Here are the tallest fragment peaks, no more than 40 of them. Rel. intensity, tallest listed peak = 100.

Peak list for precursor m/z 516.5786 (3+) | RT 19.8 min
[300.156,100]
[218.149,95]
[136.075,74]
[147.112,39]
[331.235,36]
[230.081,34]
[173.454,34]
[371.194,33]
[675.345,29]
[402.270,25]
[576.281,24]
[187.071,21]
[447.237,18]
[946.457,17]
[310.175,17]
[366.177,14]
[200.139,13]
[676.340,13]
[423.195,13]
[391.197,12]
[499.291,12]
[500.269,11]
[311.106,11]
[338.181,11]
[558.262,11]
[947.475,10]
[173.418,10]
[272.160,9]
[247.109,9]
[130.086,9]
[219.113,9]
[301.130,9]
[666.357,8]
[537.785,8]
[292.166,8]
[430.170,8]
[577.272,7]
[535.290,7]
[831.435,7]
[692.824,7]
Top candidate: YM[Oxidation]YKDGVVEHYK
Certainty: 0.99
Modified residues: oxidation on M2
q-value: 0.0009
Source protein: Phophatidylinositol-4-phosphate 5-kinase (HMPREF0397_0610, D5RBM5)
Species: Fusobacterium nucleatum
Observed mass: 1546.714 Da
Order not fixed by the main ion series: G6-V7
Matched peaks: 136.075 (Y immonium), 147.112 (y1), 371.194 (internal-DGVV), 675.345 (y5), 576.281 (y4), 447.237 (y3), 946.457 (y8), 310.175 (y2), 366.177 (internal-VEH), 311.106 (b2), 338.181 (y5^2), 558.262 (y4-H2O), 247.109 (b2-CH4SO), 130.086 (y1-NH3), 537.785 (y9^2), 292.166 (y2-H2O), 430.170 (internal-EHY), 831.435 (y7), 692.824 (y11^2)

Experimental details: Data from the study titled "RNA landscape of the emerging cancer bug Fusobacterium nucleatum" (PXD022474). Organism(s): Fusobacterium nucleatum subsp. nucleatum ATCC 23726. Conditions of this sample: strain: ATCC 23726. Digest: trypsin. How were the spectra acquired? On Orbitrap Fusion, using HCD.